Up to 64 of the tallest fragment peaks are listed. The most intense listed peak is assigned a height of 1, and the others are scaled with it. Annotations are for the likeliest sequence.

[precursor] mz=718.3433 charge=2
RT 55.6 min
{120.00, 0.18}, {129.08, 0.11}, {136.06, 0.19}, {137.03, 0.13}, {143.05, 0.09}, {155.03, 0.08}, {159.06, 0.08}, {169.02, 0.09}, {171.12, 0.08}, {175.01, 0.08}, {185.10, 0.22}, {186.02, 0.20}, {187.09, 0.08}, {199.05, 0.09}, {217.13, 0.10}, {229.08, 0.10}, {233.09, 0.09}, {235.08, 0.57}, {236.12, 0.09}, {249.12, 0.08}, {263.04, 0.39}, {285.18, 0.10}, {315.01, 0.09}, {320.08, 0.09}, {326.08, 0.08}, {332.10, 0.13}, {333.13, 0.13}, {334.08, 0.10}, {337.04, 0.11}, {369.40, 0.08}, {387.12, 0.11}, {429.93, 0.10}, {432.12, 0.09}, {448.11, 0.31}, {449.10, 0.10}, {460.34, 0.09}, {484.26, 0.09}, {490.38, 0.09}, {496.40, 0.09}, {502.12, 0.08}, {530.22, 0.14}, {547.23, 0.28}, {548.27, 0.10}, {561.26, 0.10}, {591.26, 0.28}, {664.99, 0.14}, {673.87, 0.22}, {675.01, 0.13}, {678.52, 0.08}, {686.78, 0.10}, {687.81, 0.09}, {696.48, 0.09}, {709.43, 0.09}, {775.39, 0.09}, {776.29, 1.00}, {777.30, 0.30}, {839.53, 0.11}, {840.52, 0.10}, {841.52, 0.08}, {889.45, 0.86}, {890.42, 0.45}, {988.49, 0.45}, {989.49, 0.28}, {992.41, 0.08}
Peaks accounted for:
| m/z | ion |
|---|---|
| 185.10 | y1 |
| 387.12 | y3 |
| 591.26 | y5 |
| 776.29 | y7 |
| 889.45 | y8 |
| 988.49 | y9 |
| 263.04 | b2 |
| 320.08 | b3 |
| 448.11 | b4 |
| 547.23 | b5 |
| 530.22 | b5-17 |
| 235.08 | a2 |
| 709.43 | precursor-18^2 |
| 120.00 | immonium F |
| 449.10 | b4 M+1 |
| 548.27 | b5 M+1 |
| 777.30 | y7 M+1 |
| 890.42 | y8 M+1 |
| 989.49 | y9 M+1 |
Proposed peptide: DFGQVIGQGFSDR(+10.01)
Certainty: 99%
Modified residues: a heavy SILAC label on R13
Elemental formula: C56[13C]6H92N14[15N]4O21
Error: -3.2 ppm
Intensity explained: 57%
From protein: Mannan polymerase I complex VAN1 subunit (VAN1, P23642)
Observed mass: 1434.672 Da
Order not fixed by the main ion series: D1-F2, G7-Q8, G9-F10, S11-D12

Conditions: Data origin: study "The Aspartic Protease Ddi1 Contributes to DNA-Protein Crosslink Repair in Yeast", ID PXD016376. organism=Saccharomyces cerevisiae. The study asks whether the conserved aspartic protease Ddi1 helps repair DNA-protein crosslinks in budding yeast. Chromatin from yeast lacking WSS1 and DDI1, complemented with either wild-type DDI1 or the protease-dead ddi1-D220A and treated with hydroxyurea, was compared by SILAC proteomics. Experimental condition: material: chromatin fraction. Enzyme used for proteolysis: trypsin. These are HCD spectra acquired on Orbitrap Fusion. Expect fragment mass errors of up to 0.5 m/z.